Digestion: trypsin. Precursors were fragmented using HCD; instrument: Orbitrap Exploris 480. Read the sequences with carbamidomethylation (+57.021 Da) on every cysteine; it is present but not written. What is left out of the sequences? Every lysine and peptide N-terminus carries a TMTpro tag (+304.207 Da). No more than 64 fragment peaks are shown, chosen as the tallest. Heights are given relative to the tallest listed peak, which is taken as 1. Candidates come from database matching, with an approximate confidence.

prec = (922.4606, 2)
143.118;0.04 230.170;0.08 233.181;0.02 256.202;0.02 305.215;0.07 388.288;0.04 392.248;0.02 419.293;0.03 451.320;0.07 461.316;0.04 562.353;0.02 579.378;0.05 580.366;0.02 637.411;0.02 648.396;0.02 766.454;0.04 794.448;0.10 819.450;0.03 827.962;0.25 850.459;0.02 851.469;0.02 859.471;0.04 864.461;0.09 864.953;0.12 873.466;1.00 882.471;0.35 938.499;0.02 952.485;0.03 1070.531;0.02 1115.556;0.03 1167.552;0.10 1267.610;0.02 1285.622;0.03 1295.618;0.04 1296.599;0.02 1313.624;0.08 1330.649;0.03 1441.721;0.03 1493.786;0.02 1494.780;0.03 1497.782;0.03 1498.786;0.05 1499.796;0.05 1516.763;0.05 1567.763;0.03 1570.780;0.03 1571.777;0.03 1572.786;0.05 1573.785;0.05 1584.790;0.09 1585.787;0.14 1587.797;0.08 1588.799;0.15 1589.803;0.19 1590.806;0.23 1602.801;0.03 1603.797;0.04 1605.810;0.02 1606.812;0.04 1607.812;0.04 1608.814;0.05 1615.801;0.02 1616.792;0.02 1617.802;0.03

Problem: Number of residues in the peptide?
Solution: 10 residues.

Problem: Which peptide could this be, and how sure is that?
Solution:
* RGFEGSCS[+79.9663]QK 90%

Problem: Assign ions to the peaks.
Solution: 305.215 -> tag ion, 451.320 -> y(1), 461.316 -> b(1), 562.353 -> y(2)-NH3, 579.378 -> y(2), 637.411 -> a(3), 648.396 -> y(3)-H3PO4, 766.454 -> a(4), 794.448 -> b(4), 851.469 -> b(5), 873.466 -> p-H3PO4++, 938.499 -> b(6), 952.485 -> y(6)-H3PO4, 1167.552 -> b(8)-H3PO4, 1285.622 -> y(9)-H3PO4, 1295.618 -> b(9)-H3PO4

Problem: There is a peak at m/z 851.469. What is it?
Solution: Peak at m/z 851.469, assigned b(5): the first 5 residues (RGFEG), charge 1+.